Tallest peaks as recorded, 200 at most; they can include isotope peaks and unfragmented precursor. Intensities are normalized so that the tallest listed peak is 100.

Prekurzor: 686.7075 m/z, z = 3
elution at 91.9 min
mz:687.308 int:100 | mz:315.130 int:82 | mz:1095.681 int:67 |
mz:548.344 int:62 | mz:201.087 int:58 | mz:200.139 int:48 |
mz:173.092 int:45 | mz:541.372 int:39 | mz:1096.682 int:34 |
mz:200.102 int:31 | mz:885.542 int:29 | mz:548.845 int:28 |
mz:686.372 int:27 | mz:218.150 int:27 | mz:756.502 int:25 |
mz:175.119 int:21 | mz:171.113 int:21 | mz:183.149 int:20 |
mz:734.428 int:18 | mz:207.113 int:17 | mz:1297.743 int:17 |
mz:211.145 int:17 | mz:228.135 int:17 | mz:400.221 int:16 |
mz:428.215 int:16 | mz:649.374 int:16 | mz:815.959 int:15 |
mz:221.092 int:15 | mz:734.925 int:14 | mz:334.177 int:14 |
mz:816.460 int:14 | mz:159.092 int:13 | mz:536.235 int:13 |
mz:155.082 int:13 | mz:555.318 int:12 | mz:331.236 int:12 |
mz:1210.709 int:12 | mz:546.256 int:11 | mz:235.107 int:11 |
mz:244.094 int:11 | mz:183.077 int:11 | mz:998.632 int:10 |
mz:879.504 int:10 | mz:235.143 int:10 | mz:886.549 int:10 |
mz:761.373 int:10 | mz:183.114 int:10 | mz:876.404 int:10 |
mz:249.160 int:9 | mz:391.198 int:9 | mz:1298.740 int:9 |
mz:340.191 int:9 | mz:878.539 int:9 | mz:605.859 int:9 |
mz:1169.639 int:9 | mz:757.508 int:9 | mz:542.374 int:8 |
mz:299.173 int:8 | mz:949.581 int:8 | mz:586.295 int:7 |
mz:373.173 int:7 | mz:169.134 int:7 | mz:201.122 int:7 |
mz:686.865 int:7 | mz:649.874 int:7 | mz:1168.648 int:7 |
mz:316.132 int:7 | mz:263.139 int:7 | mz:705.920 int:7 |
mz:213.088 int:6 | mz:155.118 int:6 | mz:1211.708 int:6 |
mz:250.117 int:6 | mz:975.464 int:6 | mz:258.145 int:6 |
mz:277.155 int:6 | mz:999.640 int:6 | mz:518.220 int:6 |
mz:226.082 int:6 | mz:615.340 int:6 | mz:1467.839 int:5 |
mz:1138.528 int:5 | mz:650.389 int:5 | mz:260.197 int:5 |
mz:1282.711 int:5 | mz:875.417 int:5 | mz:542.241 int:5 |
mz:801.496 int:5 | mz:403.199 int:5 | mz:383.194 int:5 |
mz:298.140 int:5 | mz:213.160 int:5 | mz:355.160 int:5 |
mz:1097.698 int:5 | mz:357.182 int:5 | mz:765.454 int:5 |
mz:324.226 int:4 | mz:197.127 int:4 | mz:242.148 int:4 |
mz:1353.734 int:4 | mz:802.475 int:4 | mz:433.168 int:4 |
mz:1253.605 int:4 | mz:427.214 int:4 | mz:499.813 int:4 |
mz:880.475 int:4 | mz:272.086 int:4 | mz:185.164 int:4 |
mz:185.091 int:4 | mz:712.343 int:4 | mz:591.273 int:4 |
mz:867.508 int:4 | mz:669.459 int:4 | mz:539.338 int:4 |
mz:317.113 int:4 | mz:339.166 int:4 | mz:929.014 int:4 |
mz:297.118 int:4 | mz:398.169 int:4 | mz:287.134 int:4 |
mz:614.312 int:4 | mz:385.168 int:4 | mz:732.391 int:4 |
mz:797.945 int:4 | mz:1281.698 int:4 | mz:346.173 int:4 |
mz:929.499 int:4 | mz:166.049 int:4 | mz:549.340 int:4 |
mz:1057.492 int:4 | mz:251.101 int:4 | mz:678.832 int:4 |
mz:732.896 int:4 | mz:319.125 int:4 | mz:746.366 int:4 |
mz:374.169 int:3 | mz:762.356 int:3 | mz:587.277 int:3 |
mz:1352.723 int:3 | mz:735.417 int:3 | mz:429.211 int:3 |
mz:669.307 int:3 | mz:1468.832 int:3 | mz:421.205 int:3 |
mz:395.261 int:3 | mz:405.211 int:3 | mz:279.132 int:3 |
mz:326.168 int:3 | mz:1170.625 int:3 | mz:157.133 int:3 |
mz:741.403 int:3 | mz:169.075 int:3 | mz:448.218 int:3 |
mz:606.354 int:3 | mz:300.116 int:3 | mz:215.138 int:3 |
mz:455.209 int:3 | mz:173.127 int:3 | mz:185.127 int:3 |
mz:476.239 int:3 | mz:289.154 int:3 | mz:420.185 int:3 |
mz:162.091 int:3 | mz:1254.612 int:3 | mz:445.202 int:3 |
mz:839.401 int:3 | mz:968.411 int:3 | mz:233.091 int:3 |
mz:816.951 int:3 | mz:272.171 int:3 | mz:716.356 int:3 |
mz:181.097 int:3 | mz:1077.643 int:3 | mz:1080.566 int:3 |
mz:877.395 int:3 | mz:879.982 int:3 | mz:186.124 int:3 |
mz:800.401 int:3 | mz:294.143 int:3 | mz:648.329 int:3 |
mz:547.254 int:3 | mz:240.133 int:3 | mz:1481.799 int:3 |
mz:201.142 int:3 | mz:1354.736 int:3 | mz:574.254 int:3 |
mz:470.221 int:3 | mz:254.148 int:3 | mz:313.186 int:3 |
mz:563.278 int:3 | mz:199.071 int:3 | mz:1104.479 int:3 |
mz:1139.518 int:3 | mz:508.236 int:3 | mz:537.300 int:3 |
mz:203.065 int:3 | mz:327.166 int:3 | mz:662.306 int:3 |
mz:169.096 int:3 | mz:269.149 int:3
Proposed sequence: AENLYGLSDPLESKPIIAK 0.99
Mods: none; Molecular formula: C93H152N22O30; Calculated monoisotopic mass: 2057.1045 Da; Share of listed intensity explained: 57%; Cleavages seen: 15 of 18
Peaks accounted for: y2 (218.150); y3 (331.236); y5 (541.372); y6 (669.459); y7 (756.502); y8 (885.542); y9 (998.632); y9^2+ (499.813); y10 (1095.681); y10^2+ (548.344); y11 (1210.709); y11^2+ (605.859); y12 (1297.743); y12^2+ (649.374); y13^2+ (705.920); y14 (1467.839); y14^2+ (734.428); y15^2+ (815.959); b2 (201.087); b3 (315.130); b4 (428.215); b5 (591.273); y2-H2O (200.139); y2-NH3 (201.122); y10-H2O^2+ (539.338); b2-H2O (183.077); b3-H2O (297.118); b5-NH3 (574.254); a2 (173.092); a3 (287.134); a4 (400.221); internal-IA-CO (157.133); internal-GL (171.113); internal-PL-CO (183.149); internal-DP-CO (185.091); internal-IA (185.127); internal-SD (203.065); internal-PL (211.145); internal-DP (213.088); internal-YG (221.092); internal-EN-H2O (226.082); internal-NL (228.135); internal-GLS-H2O (240.133); internal-EN (244.094); internal-LY-CO (249.160); internal-GLS (258.145); internal-LY (277.155); internal-SKP (313.186); internal-PII (324.226); internal-LYG (334.177); internal-GLSD (373.173); internal-NLY (391.198); internal-NLYG (448.218); internal-PLESK (555.318); y2-H2O iso1 (201.142); b3 iso1 (316.132); y5 iso1 (542.374); y10^2+ iso1 (548.845); y12^2+ iso1 (649.874); y14^2+ iso1 (734.925); y7 iso1 (757.508); y15^2+ iso1 (816.460); y8 iso1 (886.549); y9 iso1 (999.640); y10 iso1 (1096.682); y11 iso1 (1211.708); y12 iso1 (1298.740); y14 iso1 (1468.832)

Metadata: The origin of the sample is Bombyx mori. Developmental time course of the silkworm Bombyx mori covering egg, larval, pupal and adult stages, profiled by paired proteomics and 3' RNA-seq from the same whole-animal samples. Five pooled replicates per timepoint were measured by label-free single-shot proteomics to characterise stage-specific protein dynamics and compare them with transcripts and with Drosophila melanogaster. Sample details: material: whole animal; time: egg, freshly laid (white); stage: egg. The proteins had been digested by trypsin. Data were collected with HCD fragmentation on Orbitrap Exploris 480.